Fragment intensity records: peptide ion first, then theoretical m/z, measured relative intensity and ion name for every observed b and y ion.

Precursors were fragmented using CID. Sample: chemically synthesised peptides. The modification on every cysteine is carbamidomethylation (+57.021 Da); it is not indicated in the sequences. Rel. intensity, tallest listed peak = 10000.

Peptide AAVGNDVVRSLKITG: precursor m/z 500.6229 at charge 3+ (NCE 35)
(679.394 | 10000) "y13^2",
(629.859 | 4360) "y12^2",
(601.349 | 656) "y11^2",
(712.915 | 422) "b14^2",
(714.912 | 309) "y14^2",
(242.150 | 282) "b3",
(486.814 | 195) "y9^2",
(544.327 | 179) "y10^2",
(662.391 | 173) "b13^2",
(437.279 | 170) "y8^2",
(387.745 | 150) "y7^2",
(528.241 | 112) "b6",
(418.266 | 107) "y4",
(413.214 | 89) "b5",
(541.801 | 85) "b11^2",
(441.743 | 81) "b9^2",
(143.081 | 73) "b2",
(618.382 | 72) "y6",
(299.171 | 72) "b4",
(485.259 | 53) "b10^2",
(726.378 | 39) "b8",
(605.849 | 27) "b12^2",
(627.310 | 23) "b7",
(177.087 | 23) "y2",
(531.350 | 18) "y5",
(290.171 | 17) "y3",
(774.483 | 15) "y7",
(882.479 | 10) "b9",
(1082.595 | 7) "b11",
(969.511 | 5) "b10",
(266.179 | 3) "y5^2"

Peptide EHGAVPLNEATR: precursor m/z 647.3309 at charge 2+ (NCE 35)
(800.426 | 10000) "y7",
(476.246 | 3232) "y4",
(494.236 | 2935) "b5",
(1027.553 | 2693) "y10",
(899.495 | 1544) "y8",
(582.810 | 1278) "y11^2",
(267.109 | 882) "b2",
(1164.612 | 707) "y11",
(395.167 | 575) "b4",
(970.532 | 393) "y9",
(590.289 | 326) "y5",
(324.130 | 308) "b3",
(514.280 | 178) "y10^2",
(947.458 | 141) "b9",
(818.416 | 137) "b8",
(703.373 | 133) "y6",
(347.204 | 125) "y3",
(1119.543 | 122) "b11",
(591.289 | 83) "b6",
(560.275 | 81) "b11^2",
(704.373 | 80) "b7",
(474.233 | 70) "b9^2",
(1018.495 | 61) "b10",
(276.167 | 61) "y2",
(485.769 | 52) "y9^2",
(296.148 | 40) "b6^2",
(509.751 | 11) "b10^2"

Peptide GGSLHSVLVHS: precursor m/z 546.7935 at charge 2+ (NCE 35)
(494.272 | 10000) "b10^2",
(850.478 | 5815) "b9",
(641.362 | 2632) "y6",
(778.421 | 2174) "y7",
(452.225 | 1896) "b5",
(243.109 | 1647) "y2",
(389.714 | 1539) "y7^2",
(751.410 | 1316) "b8",
(455.261 | 840) "y4",
(638.326 | 765) "b7",
(891.505 | 589) "y8",
(539.257 | 589) "b6",
(446.256 | 505) "y8^2",
(342.177 | 457) "y3",
(489.772 | 432) "y9^2",
(554.330 | 370) "y5",
(518.283 | 225) "y10^2",
(202.082 | 184) "b3",
(315.166 | 126) "b4",
(270.132 | 80) "b6^2",
(978.537 | 17) "y9",
(319.666 | 15) "b7^2",
(321.184 | 13) "y6^2",
(376.208 | 10) "b8^2",
(987.537 | 3) "b10"